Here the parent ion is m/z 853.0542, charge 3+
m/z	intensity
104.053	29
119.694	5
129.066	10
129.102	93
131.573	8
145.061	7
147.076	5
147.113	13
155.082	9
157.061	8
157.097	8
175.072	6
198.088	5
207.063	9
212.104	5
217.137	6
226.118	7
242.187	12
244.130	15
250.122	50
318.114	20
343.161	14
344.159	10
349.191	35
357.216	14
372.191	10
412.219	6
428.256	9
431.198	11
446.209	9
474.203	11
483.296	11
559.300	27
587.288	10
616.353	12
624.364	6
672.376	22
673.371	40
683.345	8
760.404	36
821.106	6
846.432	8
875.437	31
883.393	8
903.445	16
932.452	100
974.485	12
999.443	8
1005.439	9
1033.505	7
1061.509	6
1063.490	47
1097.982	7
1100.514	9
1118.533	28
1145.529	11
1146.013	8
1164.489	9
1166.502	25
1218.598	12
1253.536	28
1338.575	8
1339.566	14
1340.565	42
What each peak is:
147.113: y1 +K
250.122: y2 +C
349.191: y3 +V
616.353: y6 +GPL
673.371: y7 +G
760.404: y8 +S
875.437: y9 +D
932.452: y10 +G
1063.490: y11 +M
1166.502: y12 +C
1253.536: y13 +S
1340.565: y14 +S
242.187: b2 +IK
357.216: b3 +D
428.256: b4 +A
672.376: b6 +MI
903.445: b9 +CAG
974.485: b10 +A
1061.509: b11 +S
1118.533: b12 +G
129.102: y1-H2O
372.191: y8-NH3++
1100.514: b12-H2O
1145.529: b25-H2O++
1146.013: b25-NH3++
129.066: AG internal
145.061: SG internal
147.076: SS-CO internal
155.082: GP internal
157.061: SS-H2O internal
157.097: GV internal
175.072: SS internal
212.104: GGP internal
244.130: KD internal
318.114: DAM internal
431.198: DAMI internal
446.209: KDAM internal
104.053: imm. M
Top candidate: IKDAMICAGASGVSSCMGDSGGPLVCK
How sure: 99%
Close rivals: none in contention
Mods: none
Chemical formula: C103H177N29O36S5
Theoretical neutral mass: 2556.1515 Da
Source protein: Chymotrypsinogen A (P00766)
Organism: Bos taurus
Measured neutral mass: 2556.141 Da
Residues whose order the peaks leave open: I1-K2, M5-I6, C7-G9, G22-L24

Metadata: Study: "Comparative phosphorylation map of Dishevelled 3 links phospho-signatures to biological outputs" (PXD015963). The sample was taken from Homo sapiens. Experimental condition: strain: HEK293T; material: cells, anti-FLAG immunoprecipitate (DVL3 gel band); genotype: FLAG-DVL3 overexpression; treatment: PKCδ co-expression; extract: TiO2 phosphopeptide enrichment. Protein cleavage by trypsin. The spectra come from LTQ Orbitrap Elite, and fragmentation was by HCD.